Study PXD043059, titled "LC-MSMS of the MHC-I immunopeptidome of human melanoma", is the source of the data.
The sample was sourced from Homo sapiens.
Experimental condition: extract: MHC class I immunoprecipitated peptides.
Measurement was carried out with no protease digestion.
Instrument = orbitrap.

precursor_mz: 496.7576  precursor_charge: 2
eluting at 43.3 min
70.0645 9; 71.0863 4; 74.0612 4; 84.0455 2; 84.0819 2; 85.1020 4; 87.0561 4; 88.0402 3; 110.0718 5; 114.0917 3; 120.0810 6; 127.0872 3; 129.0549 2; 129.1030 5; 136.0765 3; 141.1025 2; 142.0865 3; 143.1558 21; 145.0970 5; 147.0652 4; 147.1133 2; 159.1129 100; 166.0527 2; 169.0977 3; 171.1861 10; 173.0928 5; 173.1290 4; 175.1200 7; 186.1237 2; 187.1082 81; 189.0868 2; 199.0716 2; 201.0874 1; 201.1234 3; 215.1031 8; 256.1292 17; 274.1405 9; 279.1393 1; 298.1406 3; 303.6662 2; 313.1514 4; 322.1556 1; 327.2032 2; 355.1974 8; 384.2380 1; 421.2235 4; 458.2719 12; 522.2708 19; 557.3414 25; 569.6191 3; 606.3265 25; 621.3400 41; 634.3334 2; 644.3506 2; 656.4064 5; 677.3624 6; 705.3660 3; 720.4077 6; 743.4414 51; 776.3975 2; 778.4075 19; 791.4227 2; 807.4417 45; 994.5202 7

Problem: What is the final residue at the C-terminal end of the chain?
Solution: Lysine (K)

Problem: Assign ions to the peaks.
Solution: y1 at 147.1133, y5 at 606.3265, y5++ at 303.6662, y6 at 677.3624, y7 at 778.4075, b2 at 215.1031, y1-H2O at 129.1030, b3-H2O at 298.1406, a1 at 88.0402, a2 at 187.1082, int. PNT at 313.1514, immonium P at 70.0645, immonium T at 74.0612, immonium K-NH3 at 84.0819, immonium N at 87.0561, immonium F at 120.0810

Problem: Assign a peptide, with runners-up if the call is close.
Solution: DVTAPNTFK (fairly confident)
Probably mixed in: SVSVVTVM(ox)R, 2+, precursor 497.27. Ions: y1 at 175.1200, b3 at 274.1405, y2 at 322.1556, y3 at 421.2235, y4 at 522.2708, y5 at 621.3400, y6 at 720.4077, y7 at 807.4417